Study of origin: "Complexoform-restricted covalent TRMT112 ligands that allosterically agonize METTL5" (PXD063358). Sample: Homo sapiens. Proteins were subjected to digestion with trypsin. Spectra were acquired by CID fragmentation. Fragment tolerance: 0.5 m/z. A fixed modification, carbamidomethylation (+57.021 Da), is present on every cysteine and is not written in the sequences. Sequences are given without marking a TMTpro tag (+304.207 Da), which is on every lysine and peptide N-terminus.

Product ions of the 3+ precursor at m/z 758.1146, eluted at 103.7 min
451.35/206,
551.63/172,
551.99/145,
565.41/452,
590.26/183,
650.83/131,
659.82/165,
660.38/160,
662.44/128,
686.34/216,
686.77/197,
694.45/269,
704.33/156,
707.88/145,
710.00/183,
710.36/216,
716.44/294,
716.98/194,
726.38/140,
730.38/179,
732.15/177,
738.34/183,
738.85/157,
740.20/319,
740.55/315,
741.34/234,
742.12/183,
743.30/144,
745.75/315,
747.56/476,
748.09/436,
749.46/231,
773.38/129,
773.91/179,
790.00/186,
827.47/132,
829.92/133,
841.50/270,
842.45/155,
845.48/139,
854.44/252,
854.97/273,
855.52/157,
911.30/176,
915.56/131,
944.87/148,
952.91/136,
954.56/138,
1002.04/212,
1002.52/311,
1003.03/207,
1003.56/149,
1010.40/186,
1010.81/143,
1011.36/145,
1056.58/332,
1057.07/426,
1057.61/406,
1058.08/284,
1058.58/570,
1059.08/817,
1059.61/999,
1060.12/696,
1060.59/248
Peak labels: [(451.35, "y1 +K"), (565.41, "y3 +GG"), (694.45, "y4 +E"), (841.50, "y5 +F"), (954.56, "y6 +I"), (911.30, "y14 2+"), (716.44, "b10 2+"), (790.00, "b11 2+ +F"), (854.44, "b12 2+ +E"), (842.45, "y5 isotope")]
Best hit: FTARPLVQTIFEGGK - 90%
Molecular formula: C93[13C]14H172N22[15N]4O27 | Calculated mass: 2271.3236 Da | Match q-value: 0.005 | Protein match: Kinesin-like protein KIF2C (KIF2C, Q99661) | Taxon: Homo sapiens | Residues whose order the peaks leave open: T2-T9